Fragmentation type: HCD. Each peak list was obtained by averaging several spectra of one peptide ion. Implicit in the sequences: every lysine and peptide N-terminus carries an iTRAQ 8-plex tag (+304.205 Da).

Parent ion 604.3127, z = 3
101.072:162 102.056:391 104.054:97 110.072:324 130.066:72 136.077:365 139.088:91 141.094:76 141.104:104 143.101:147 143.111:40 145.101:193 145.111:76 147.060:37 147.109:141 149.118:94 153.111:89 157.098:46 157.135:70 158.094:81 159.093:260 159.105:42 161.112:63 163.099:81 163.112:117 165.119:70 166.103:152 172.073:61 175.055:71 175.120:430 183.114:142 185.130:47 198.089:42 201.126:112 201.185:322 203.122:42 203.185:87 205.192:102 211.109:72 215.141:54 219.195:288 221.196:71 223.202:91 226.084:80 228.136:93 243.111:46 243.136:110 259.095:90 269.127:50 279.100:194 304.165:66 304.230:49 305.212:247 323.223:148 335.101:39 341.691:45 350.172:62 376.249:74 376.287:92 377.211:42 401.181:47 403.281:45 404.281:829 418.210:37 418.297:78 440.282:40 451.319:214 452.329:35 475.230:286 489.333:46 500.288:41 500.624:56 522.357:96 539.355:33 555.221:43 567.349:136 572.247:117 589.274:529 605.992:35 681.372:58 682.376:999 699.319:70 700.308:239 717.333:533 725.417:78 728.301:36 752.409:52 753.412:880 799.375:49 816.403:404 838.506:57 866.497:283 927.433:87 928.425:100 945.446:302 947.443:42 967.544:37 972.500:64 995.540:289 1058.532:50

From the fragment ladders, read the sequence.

The precursor at m/z 604.3127 with charge 3+ has a neutral mass of 1809.916 Da.

Start at 19.018 (water plus a proton) and follow the y series from the C-terminus:
y1 175.120: +156.102 = R
y2 304.165: +129.045 = E
y3 418.210: +114.045 = N
y4 475.230: +57.020 = G
y5 589.274: +114.044 = N
y6 717.333: +128.059 = Q
y7 816.403: +99.070 = V
y8 945.446: +129.043 = E
y9 1058.532: +113.086 = L/I
From the last y ion to the whole peptide (MH+): 752.39 = unidentified residues

Here is the b series, read from the N-terminus and starting from a proton (1.007):
b1 404.281: +403.274 = V with the terminal +304.21
b2 567.349: +163.068 = Y
b3 682.376: +115.027 = D
b4 753.412: +71.036 = A
b5 866.497: +113.085 = L/I
b6 995.540: +129.043 = E

The matching peptide is VYDALEVQNGNER; 1809.916 Da is its calculated mass. The masses do not tell L from I, so that choice is not read from the ladders.

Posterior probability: 0.99
Peak identities:
* 101.072 = imm(Q)
* 102.056 = imm(E)
* 136.077 = imm(Y)
* 157.135 = AL-CO internal
* 158.094 = y1-NH3+
* 172.073 = NG internal
* 175.120 = y1+
* 185.130 = AL internal
* 215.141 = LE-CO internal
* 228.136 = VQ internal
* 243.111 = QN internal
* 243.136 = LE internal
* 279.100 = YD internal
* 304.165 = y2+
* 305.212 = intact tag
* 376.287 = a1+
* 401.181 = y3-NH3+
* 404.281 = b1+
* 418.210 = y3+
* 475.230 = y4+
* 539.355 = a2+
* 567.349 = b2+
* 572.247 = y5-NH3+
* 589.274 = y5+
* 682.376 = b3+
* 699.319 = y6-H2O+
* 700.308 = y6-NH3+
* 717.333 = y6+
* 725.417 = a4+
* 753.412 = b4+
* 799.375 = y7-NH3+
* 816.403 = y7+
* 838.506 = a5+
* 866.497 = b5+
* 927.433 = y8-H2O+
* 928.425 = y8-NH3+
* 945.446 = y8+
* 967.544 = a6+
* 995.540 = b6+
* 1058.532 = y9+